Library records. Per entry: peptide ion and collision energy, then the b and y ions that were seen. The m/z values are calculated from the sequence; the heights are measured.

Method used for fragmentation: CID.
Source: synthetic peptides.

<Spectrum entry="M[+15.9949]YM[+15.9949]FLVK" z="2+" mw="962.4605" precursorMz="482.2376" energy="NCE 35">
<moz>817.362 816.432 718.294 653.369 605.210 506.334 458.141 408.720 359.265 327.188 311.106 246.181 147.113</moz>
<RelativeIntensity>100 33 50 92 8 42 25 8 17 8 25 50 25</RelativeIntensity>
<ion>"b6+" "y6+" "b5+" "y5+" "b4+" "y4+" "b3+" "y6++" "y3+" "y5++" "b2+" "y2+" "y1+"</ion>
</Spectrum>

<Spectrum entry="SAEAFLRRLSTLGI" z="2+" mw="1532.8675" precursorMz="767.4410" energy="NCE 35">
<moz>1131.627 1028.657 915.573 775.410 759.472 723.925 701.894 688.406 673.383 623.885 619.309 616.841 603.371 588.367 566.317 522.801 514.832 506.225 466.259 458.290 359.156 288.119</moz>
<RelativeIntensity>4 6 4 4 6 11 36 13 19 100 2 9 6 9 15 9 4 4 6 9 4 4</RelativeIntensity>
<ion>"b10+" "y9+" "y8+" "b7+" "y7+" "y13++" "b13++" "y12++" "b12++" "y11++" "b6+" "b11++" "y6+" "y10++" "b10++" "b9++" "y9++" "b5+" "b8++" "y8++" "b4+" "b3+"</ion>
</Spectrum>

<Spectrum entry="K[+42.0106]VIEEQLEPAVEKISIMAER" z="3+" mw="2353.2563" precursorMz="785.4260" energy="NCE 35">
<moz>1343.735 1278.694 1092.583 1090.580 1076.577 1043.048 1026.058 1011.536 990.540 986.506 947.534 925.019 921.985 882.493 857.464 824.961 819.439 793.435 769.409 768.419 736.893 706.355 704.372 672.371 641.350 639.851 623.845 619.323 588.326 538.792 512.308 506.239 474.271 441.750 383.265 375.199 270.181</moz>
<RelativeIntensity>5 1 3 1 3 100 2 6 1 44 2 2 20 4 8 2 4 3 3 7 8 7 2 23 3 12 6 3 2 2 3 2 2 1 6 1 6</RelativeIntensity>
<ion>"y12+" "b11+" "y19++" "b19++" "y9+" "y18++" "b18++" "b8+" "b17++" "y17++" "y8+" "b16++" "y16++" "b7+" "y15++" "b14++" "y7+" "y14++" "b6+" "b13++" "y13++" "y6+" "b12++" "y12++" "b5+" "b11++" "y11++" "y5+" "y10++" "y9++" "b4+" "y4+" "y8++" "b7++" "b3+" "y3+" "b2+"</ion>
</Spectrum>

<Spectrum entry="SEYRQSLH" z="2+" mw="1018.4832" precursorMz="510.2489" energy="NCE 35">
<moz>864.421 803.416 751.337 664.305 640.353 536.246 484.251 466.733 432.714 402.212 380.145 356.193 320.680 269.161 217.082 156.077</moz>
<RelativeIntensity>100 8 6 4 3 4 2 4 1 74 1 3 1 4 4 31</RelativeIntensity>
<ion>"b7+" "y6+" "b6+" "b5+" "y5+" "b4+" "y4+" "y7++" "b7++" "y6++" "b3+" "y3+" "y5++" "y2+" "b2+" "y1+"</ion>
</Spectrum>

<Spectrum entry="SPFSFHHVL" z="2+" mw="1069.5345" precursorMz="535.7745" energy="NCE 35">
<moz>939.447 886.457 840.379 739.389 703.320 652.357 566.261 505.288 492.259 470.227 443.732 420.693 419.193 370.198 368.229 332.160 326.682 231.170 185.092</moz>
<RelativeIntensity>2 21 26 32 8 14 4 15 26 100 57 42 6 10 13 11 3 6 6</RelativeIntensity>
<ion>"b8+" "y7+" "b7+" "y6+" "b6+" "y5+" "b5+" "y4+" "y8++" "b8++" "y7++" "b7++" "b4+" "y6++" "y3+" "b3+" "y5++" "y2+" "b2+"</ion>
</Spectrum>

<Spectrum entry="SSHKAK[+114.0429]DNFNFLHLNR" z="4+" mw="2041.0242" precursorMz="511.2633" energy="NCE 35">
<moz>913.500 865.958 820.900 801.910 799.457 766.392 753.400 752.371 695.829 652.389 645.323 623.311 622.294 587.809 585.297 577.641 565.273 547.602 539.305 534.943 530.788 501.916 491.739 464.221 457.254 440.225 434.717 430.551 415.199 402.246 400.232 392.209 377.204 354.194 326.698 312.130 289.162 270.156 175.119</moz>
<RelativeIntensity>2 1 1 4 4 1 4 13 35 20 11 100 11 13 7 51 7 11 62 11 7 8 23 4 8 3 12 3 4 31 5 1 6 1 5 4 7 17 5</RelativeIntensity>
<ion>"y7+" "y13++" "b13++" "y12++" "y6+" "y11++" "b6+" "b12++" "b11++" "y5+" "y10++" "b15+++" "b10++" "y9++" "b14+++" "y13+++" "b9++" "b13+++" "y4+" "y12+++" "y8++" "b12+++" "b8++" "b11+++" "y7++" "b4+" "b7++" "y10+++" "b10+++" "y3+" "y6++" "y9+++" "b6++" "y8+++" "y5++" "b3+" "y2+" "y4++" "y1+"</ion>
</Spectrum>